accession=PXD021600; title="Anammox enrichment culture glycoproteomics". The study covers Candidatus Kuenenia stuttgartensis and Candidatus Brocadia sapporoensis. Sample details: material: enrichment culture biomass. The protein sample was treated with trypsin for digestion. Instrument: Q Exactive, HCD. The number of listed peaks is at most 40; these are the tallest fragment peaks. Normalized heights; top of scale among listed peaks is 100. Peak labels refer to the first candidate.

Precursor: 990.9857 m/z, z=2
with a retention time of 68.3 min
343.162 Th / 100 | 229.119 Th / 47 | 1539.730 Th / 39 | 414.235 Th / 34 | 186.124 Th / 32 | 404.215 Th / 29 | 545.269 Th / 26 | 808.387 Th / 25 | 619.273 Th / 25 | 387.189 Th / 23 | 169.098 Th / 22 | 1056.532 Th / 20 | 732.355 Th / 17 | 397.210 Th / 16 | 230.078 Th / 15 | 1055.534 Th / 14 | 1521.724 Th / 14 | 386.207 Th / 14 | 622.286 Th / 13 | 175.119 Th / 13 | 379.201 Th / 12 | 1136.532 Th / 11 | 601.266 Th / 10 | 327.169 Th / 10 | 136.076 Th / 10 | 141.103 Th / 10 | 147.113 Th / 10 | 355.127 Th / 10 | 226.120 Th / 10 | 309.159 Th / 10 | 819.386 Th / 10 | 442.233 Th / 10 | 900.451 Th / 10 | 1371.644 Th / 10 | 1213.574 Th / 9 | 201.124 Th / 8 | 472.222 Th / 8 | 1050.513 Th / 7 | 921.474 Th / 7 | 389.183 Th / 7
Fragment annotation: 136.076 = imm. Y, 141.103 = int PA-CO, 147.113 = y1, 169.098 = int PA, 201.124 = a2, 226.120 = int PAG, 229.119 = b2, 230.078 = int DN, 327.169 = int PAGT, 343.162 = b3, 386.207 = y3-H2O, 387.189 = y3-NH3, 404.215 = y3, 414.235 = a4, 442.233 = b4, 619.273 = int PAGTYE, 622.286 = y4, 808.387 = y6, 921.474 = y7, 1050.513 = y8, 1213.574 = y9, 1371.644 = y11, 1521.724 = y13-H2O, 1539.730 = y13
Hits: {"IDNVPAGTYEISVW(diox)QEK": "strong, 90%"}
Elemental formula: C88H133N21O31 | Share of listed intensity explained: 69% | Bonds covered: 11 of 16 | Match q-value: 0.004 | Measured neutral mass: 1979.957 Da